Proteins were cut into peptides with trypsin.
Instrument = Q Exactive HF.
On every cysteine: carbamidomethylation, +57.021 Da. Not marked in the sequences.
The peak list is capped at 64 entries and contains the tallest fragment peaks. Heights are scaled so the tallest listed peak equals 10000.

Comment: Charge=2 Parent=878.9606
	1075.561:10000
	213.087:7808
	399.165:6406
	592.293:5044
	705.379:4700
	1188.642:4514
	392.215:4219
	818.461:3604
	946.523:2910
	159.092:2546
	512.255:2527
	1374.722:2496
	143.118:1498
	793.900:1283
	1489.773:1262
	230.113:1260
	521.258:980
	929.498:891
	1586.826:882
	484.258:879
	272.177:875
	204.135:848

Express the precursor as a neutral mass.
Applying (m/z − 1.00728) × 2 yields 1755.907 Da.

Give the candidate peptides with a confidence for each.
{"GLPDWIEQLIAESTGK": 0.99}

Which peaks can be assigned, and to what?
143.12 (a2), 159.09 (imm W), 204.14 (y2), 213.09 (internal PD), 392.22 (y4), 399.17 (internal PDW), 521.26 (y5), 592.29 (y6), 705.38 (y7), 793.90 (y14++), 818.46 (y8), 929.50 (y9-NH3), 946.52 (y9), 1075.56 (y10), 1188.64 (y11), 1374.72 (y12), 1489.77 (y13), 1586.83 (y14)

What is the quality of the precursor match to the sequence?
Taking 878.9594 as the calculated m/z, the error equals +1.3 ppm.

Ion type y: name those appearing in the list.
y2, y4, y5, y6, y7, y8, y9, y10, y11, y12, y13 and y14.